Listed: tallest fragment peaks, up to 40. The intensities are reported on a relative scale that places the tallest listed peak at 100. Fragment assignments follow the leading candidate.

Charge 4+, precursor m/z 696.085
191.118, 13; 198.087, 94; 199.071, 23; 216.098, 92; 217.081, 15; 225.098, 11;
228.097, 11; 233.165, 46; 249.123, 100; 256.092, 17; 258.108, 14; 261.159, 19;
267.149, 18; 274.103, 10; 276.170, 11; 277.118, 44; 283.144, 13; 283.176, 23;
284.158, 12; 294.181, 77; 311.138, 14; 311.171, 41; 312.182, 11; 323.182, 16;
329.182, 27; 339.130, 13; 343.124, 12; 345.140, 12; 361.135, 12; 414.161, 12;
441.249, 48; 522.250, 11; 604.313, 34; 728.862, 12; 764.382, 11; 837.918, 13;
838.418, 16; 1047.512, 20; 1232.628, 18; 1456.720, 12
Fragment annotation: 198.087 (b2-H2O) | 199.071 (b2-NH3) | 216.098 (b2) | 217.081 (internal ES) | 225.098 (internal SH) | 233.165 (internal IF-CO) | 249.123 (internal FE-CO) | 256.092 (internal ESG-H2O) | 258.108 (internal DAA) | 261.159 (internal IF) | 274.103 (internal ESG) | 276.170 (y2-H2O) | 277.118 (internal FE) | 283.144 (internal YF-CO) | 294.181 (y2) | 311.138 (internal YF) | 311.171 (b3-H2O) | 323.182 (internal HK[Carbamidomethyl]) | 329.182 (b3) | 345.140 (internal TNE) | 361.135 (internal SGTD) | 441.249 (y3) | 604.313 (y4) | 728.862 (y11^2) | 764.382 (y12^2) | 837.918 (y13^2) | 838.418 (y13^2 iso1) | 1047.512 (y8) | 1232.628 (y9) | 1456.720 (y11)
Peptide call: NTIFESGTDAAFASHK[Carbamidomethyl]TNEVYFFK
Confidence: 35%
Next best: none of these 65%
Precursor neutral mass: 2780.311 Da

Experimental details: Digest: trypsin. Peptide fragmentation: HCD.